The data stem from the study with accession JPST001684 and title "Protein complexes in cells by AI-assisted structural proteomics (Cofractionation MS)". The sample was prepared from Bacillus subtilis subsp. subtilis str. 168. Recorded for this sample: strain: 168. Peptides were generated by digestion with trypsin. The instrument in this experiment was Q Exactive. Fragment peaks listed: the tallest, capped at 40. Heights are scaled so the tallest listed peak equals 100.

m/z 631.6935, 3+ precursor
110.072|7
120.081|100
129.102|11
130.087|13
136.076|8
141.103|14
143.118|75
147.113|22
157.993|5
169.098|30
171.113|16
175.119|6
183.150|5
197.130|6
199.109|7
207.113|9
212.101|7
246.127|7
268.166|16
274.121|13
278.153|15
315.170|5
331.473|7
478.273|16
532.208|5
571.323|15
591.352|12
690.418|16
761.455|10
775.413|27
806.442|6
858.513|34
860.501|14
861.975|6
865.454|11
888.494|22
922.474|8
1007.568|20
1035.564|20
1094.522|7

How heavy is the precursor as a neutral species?
Using (m/z − 1.00728) × 3, the mass is 1892.059 Da.

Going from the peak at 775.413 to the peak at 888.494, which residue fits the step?
Peak-to-peak difference 113.081; matches leucine or isoleucine (L/I), residue mass 113.084.

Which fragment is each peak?
| m/z | ion |
|---|---|
| 147.113 | y1 |
| 278.153 | y2 |
| 478.273 | y4 |
| 591.352 | y5 |
| 690.418 | y6 |
| 761.455 | y7 |
| 858.513 | y8 |
| 861.975 | y15++ |
| 171.113 | b2 |
| 775.413 | b7 |
| 888.494 | b8 |
| 1035.564 | b9 |
| 129.102 | y1-H2O |
| 130.087 | y1-NH3 |
| 143.118 | a2 |
| 860.501 | a8 |
| 1007.568 | a9 |
| 141.103 | internal PA-CO |
| 169.098 | internal PA |
| 268.166 | internal PAV |
| 120.081 | immonium F |
| 136.076 | immonium Y |

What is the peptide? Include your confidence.
GIIGYRDIFPAVLSLMK - firm, 99%

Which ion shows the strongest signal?
The ion observed at m/z 120.081 is immonium F. It represents the immonium ion of phenylalanine.

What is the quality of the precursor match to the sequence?
The calculated m/z equals 631.6937; accordingly, the error equals -0.4 ppm.